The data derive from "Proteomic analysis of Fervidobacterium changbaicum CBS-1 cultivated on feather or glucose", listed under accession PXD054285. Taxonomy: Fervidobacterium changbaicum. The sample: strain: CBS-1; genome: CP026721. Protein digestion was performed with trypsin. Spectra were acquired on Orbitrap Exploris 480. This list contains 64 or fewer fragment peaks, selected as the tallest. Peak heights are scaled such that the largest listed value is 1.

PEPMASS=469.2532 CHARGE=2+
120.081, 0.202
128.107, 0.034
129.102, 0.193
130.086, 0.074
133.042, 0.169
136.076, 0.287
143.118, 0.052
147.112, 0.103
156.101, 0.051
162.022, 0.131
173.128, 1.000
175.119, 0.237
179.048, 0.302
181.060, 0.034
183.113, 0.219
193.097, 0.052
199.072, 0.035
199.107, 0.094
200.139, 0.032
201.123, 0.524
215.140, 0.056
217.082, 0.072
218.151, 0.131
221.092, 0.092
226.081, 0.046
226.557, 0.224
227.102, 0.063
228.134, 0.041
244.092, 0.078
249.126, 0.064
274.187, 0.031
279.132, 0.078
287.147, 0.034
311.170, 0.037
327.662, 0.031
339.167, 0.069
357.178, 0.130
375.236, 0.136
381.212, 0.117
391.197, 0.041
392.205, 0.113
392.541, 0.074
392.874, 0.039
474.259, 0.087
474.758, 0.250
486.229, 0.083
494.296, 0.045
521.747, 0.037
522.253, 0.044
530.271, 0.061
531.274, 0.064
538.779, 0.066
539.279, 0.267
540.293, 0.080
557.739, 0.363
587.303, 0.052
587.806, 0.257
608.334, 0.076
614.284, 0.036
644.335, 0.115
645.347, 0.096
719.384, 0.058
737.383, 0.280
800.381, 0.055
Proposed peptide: SLENLYAK 99%
Chemical formula: C42H68N10O14 | Calculated mass: 936.4916 Da | Precursor error: +0.2 ppm | Matched intensity: 44% | Backbone bonds with an ion: 6 of 7 | Source protein: Isoaspartyl dipeptidase (CBS1_05680, A0ABX5QS25) | Precursor neutral mass: 936.492 Da | Residues the ladder does not order: S1-L2
Fragment ions:
129.102	y1-H2O
130.086	y1-NH3
136.076	Imm-Y
147.112	y1
173.128	a2
183.113	b2-H2O
200.139	y2-H2O
201.123	b2
218.151	y2
339.167	internal-LEN-H2O
357.178	internal-LEN
381.212	y3
391.197	internal-NLY
494.296	y4
539.279	b5-H2O
608.334	y5
737.383	y6